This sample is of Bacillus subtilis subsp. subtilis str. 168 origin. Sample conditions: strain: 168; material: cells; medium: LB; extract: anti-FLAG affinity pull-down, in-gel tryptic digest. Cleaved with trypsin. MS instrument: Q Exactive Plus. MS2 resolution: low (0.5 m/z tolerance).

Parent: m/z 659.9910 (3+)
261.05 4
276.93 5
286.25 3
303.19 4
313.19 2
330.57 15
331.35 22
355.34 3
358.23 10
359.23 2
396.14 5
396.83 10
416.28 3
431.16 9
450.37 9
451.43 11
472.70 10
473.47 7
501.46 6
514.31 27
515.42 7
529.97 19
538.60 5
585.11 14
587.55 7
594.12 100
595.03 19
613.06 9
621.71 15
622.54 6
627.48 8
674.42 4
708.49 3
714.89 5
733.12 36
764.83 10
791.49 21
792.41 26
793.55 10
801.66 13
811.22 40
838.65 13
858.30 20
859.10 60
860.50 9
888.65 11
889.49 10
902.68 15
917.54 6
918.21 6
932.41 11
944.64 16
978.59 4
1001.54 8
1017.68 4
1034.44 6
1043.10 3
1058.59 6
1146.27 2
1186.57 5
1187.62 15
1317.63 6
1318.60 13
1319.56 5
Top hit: SGGGVRPGFEGGQ(deam)MPLFQR, 95%
Modifications: deamidation on Q13
Molecular formula: C86H132N26O26S
Calculated monoisotopic mass: 1976.9527 Da
Cleavages seen: 13 of 18
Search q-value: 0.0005
Protein match: Large ribosomal subunit protein uL15 (rplO, P19946)
Residues: 42-60
Measured neutral mass: 1976.951 Da
Annotated peaks:
mz,ion
286.25,y2-NH3
303.19,y2
358.23,b5
359.23,b5 isotope
450.37,y3
472.70,b10++
501.46,b11++
514.31,b6
515.42,b6 isotope
529.97,b12++
594.12,b13++
708.49,b15++
733.12,y13++
764.83,b16++
791.49,y6
811.22,y14++
838.65,b17++
860.50,y15++
902.68,b18++
917.54,y17++
944.64,b10
1001.54,b11
1034.44,y9
1058.59,b12
1187.62,b13
1318.60,b14
1319.56,b14 isotope